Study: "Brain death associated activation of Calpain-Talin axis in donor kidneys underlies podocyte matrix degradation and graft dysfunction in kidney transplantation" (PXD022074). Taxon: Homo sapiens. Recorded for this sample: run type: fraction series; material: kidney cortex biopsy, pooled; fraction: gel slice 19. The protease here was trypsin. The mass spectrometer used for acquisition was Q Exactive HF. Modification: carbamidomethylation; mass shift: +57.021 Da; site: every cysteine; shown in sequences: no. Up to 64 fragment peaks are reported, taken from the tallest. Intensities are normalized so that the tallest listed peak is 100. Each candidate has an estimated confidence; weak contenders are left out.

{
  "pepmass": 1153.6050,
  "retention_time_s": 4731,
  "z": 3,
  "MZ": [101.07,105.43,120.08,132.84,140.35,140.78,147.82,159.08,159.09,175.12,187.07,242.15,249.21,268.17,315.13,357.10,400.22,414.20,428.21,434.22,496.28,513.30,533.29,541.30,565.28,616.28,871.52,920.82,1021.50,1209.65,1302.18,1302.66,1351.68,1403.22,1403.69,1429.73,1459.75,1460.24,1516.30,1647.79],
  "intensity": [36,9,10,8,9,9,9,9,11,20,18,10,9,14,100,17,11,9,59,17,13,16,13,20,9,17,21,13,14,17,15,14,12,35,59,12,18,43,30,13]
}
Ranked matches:
1) GEQILLSDNAASLAVQAFLQMCNLPIKVVCR, probability 0.90
Formula: C150H252N42O45S3; Monoisotopic mass: 3457.7884 Da; Bond coverage: 11 of 30; Protein: Metaxin-2 (MTX2, O75431); Protein positions: 30-60; Protein's organism: Homo sapiens; Stretches of unproven order: G1-E2, S7-D8, N9-A10, A11-L24, P25-K27, V29-C30
Labelled peaks:
- 175.12: y1+
- 434.22: y3+
- 533.29: y4+
- 871.52: y7+
- 1209.65: y21++
- 1302.18: y23++
- 1403.22: y25++
- 1459.75: y26++
- 1516.30: y27++
- 187.07: b2+
- 315.13: b3+
- 428.21: b4+
- 541.30: b5+
- 159.08: a2+
- 400.22: a4+
- 513.30: a5+
- 242.15: int. QI
- 101.07: immonium Q
- 120.08: immonium F